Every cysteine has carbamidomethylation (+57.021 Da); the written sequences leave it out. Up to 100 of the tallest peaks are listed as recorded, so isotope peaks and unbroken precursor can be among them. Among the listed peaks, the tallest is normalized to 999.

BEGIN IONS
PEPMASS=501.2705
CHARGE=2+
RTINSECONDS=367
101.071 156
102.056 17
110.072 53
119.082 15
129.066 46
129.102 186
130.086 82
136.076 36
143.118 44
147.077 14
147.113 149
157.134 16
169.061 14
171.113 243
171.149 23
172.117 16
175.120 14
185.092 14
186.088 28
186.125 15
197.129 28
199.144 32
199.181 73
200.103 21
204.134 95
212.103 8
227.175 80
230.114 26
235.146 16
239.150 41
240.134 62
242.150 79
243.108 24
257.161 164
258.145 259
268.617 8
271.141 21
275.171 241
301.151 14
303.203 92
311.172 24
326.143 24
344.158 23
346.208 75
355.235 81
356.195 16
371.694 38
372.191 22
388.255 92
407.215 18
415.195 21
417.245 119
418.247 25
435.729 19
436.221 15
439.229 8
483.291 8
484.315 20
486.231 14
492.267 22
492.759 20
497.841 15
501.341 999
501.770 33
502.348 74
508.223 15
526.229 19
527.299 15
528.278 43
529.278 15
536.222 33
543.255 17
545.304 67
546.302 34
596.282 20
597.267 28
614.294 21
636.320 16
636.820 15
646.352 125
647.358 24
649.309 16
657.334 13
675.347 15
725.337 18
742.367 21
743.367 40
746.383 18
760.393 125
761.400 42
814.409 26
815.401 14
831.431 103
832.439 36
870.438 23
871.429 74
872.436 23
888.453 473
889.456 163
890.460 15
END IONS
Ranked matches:
1. IGANTQAAQK (confidence 0.99)
Chemical formula: C41H72N14O15
Calculated mass: 1000.5302 Da
Precursor mass error: -3.7 ppm
Explained intensity: 60%
From protein: Liver carboxylesterase 1 (CES1, P23141)
Protein positions: 529-538
Observed mass: 1000.526 Da
Order not shown by the fragments: none
Ion assignments:
mz,ion
101.07,immonium Q
129.07,int GA
129.10,y1-H2O
130.09,y1-NH3
143.12,a2
147.11,y1
171.11,b2
172.12,b2 iso1
186.09,int AN
200.10,int QA
212.10,int TQ-H2O
230.11,int TQ
242.15,b3
243.11,int GAN
257.16,y2-H2O
258.15,y2-NH3
271.14,int QAA
275.17,y2
301.15,int TQA
326.14,int NTQ-H2O
344.16,int NTQ
346.21,y3
356.20,b4
371.69,y7-H2O++
372.19,y7-NH3++
407.22,y8-H2O++
415.20,int ANTQ
417.25,y4
418.25,y4 iso1
435.73,y9-H2O++
436.22,y9-NH3++
439.23,b5-H2O
492.27,precursor-H2O++
492.76,precursor-NH3++
528.28,y5-NH3
529.28,y5-NH3 iso1
545.30,y5
646.35,y6
647.36,y6 iso1
743.37,y7-NH3
760.39,y7
761.40,y7 iso1
814.41,y8-NH3
831.43,y8
832.44,y8 iso1
870.44,y9-H2O
871.43,y9-NH3
872.44,y9-NH3 iso1
888.45,y9
889.46,y9 iso1
890.46,y9 iso2

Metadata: Derived from Homo sapiens. Sample details: method: Q Exactive, LC-MS/MS. Dissociation method: HCD.